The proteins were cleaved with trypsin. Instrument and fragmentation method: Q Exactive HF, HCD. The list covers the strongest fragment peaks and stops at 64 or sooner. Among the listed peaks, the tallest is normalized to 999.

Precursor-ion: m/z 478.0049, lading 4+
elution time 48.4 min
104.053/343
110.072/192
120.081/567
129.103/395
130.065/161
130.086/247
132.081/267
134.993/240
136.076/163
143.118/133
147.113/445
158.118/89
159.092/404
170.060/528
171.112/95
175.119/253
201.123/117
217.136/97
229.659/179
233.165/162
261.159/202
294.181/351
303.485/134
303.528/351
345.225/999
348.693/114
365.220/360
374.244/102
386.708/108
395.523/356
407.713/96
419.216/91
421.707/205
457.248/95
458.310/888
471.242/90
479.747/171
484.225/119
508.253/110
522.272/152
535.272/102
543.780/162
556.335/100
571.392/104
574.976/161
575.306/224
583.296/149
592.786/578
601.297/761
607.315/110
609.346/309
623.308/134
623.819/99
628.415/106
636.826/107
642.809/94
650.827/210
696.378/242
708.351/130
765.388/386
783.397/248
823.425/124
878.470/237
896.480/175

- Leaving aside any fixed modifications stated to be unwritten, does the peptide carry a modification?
  No, none.

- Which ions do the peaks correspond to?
  b10^2 (601.297) | b10-NH3^2 (592.786) | imm F (120.081) | y1 (147.113) | imm W (159.092) | y1-H2O (129.103) | y3 (365.220) | y2 (294.181) | imm M (104.053) | y5 (609.346) | y1-NH3 (130.086) | y15^3 M+1 (575.306) | b11^2 (650.827) | b7-NH3^2 (421.707) | imm H (110.072) | b8^2 (479.747) | b9^2 (543.780) | y15^3 (574.976) | y7 (823.425) | b9-NH3^2 (535.272) | b8-NH3^2 (471.242)

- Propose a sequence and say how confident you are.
  WGPRPQHVQDVMIAFK
Estimated confidence: 0.99